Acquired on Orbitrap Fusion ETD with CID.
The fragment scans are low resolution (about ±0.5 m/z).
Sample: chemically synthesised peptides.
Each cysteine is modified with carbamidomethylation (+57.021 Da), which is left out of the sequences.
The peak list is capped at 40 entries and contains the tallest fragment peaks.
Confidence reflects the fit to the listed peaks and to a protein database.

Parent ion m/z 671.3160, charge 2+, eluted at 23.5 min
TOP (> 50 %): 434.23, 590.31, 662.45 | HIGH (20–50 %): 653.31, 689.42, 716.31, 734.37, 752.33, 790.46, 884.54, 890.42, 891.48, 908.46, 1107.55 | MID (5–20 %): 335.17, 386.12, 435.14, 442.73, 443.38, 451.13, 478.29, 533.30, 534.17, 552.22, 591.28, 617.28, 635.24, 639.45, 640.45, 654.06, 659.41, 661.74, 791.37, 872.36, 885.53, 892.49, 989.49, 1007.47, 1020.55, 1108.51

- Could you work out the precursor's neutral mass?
  By the relation M = (m/z − 1.00728) × 2, M is 1340.617 Da.

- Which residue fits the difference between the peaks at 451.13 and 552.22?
  They sit 101.09 apart, and that matches threonine (T) (residue mass 101.05).

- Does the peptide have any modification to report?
  Yes, the peptide carries oxidation on M2.

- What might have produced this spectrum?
  SM(+15.99)SETTVGVVCR
Chance of being right: 0.99

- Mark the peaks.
  335.17 = y2, 434.23 = y3, 435.14 = y3 isotope, 451.13 = b4, 533.30 = y4, 552.22 = b5, 590.31 = y5, 591.28 = y5 isotope, 635.24 = b6-H2O, 653.31 = b6, 662.45 = precursor-H2O²⁺, 689.42 = y6, 734.37 = b7-H2O, 752.33 = b7, 790.46 = y7, 890.42 = b9-H2O, 891.48 = y8, 892.49 = y8 isotope, 908.46 = b9, 989.49 = b10-H2O, 1007.47 = b10, 1020.55 = y9, 1107.55 = y10, 1108.51 = y10 isotope

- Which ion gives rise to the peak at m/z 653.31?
  m/z 653.31 is identified as b6, representing the first 6 residues (SMSETT), charge 1+.

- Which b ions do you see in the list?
  b4, b5, b6, b7, b9 and b10.

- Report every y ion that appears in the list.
  y2, y3, y4, y5, y6, y7, y8, y9 and y10.